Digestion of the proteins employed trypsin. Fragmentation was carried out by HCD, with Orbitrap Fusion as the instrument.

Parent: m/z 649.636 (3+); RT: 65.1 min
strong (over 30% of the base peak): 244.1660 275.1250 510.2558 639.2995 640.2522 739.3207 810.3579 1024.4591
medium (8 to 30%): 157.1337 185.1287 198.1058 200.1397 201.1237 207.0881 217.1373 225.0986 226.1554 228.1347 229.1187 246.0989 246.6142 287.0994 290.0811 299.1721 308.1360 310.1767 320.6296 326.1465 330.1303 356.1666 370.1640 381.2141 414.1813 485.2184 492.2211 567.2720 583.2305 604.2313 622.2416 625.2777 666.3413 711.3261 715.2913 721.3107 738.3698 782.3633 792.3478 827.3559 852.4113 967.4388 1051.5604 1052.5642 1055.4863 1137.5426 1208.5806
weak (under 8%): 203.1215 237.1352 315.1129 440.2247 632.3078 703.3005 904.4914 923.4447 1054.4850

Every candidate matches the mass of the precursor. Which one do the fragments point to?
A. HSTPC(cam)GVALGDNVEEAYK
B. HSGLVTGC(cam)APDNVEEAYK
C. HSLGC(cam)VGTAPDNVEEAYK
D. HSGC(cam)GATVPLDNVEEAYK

A
b and y ions matched: 19 for A, 9 for B, 11 for C and 8 for D.

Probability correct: 99%
Marked peaks: {"640.2522": "b6", "1024.4591": "y9", "810.3579": "b8", "739.3207": "b7", "639.2995": "y5", "510.2558": "y4", "381.2141": "y3", "852.4113": "y7", "228.1347": "int GVA", "310.1767": "y2", "583.2305": "b5", "370.1640": "b7++", "326.1465": "b3", "738.3698": "y6", "967.4388": "y8", "1137.5426": "y10", "1208.5806": "y11", "711.3261": "a7", "782.3633": "a8", "157.1337": "int AL-CO", "622.2416": "b6-H2O", "320.6296": "b6++", "721.3107": "b7-H2O", "308.1360": "b3-H2O", "792.3478": "b8-H2O", "330.1303": "int EEA", "229.1187": "int VE", "225.0986": "b2", "207.0881": "b2-H2O", "185.1287": "int AL", "485.2184": "int PC(cam)GVA", "287.0994": "int GDN", "201.1237": "int VE-CO", "414.1813": "int PC(cam)GV", "315.1129": "int PC(cam)G", "923.4447": "b9"}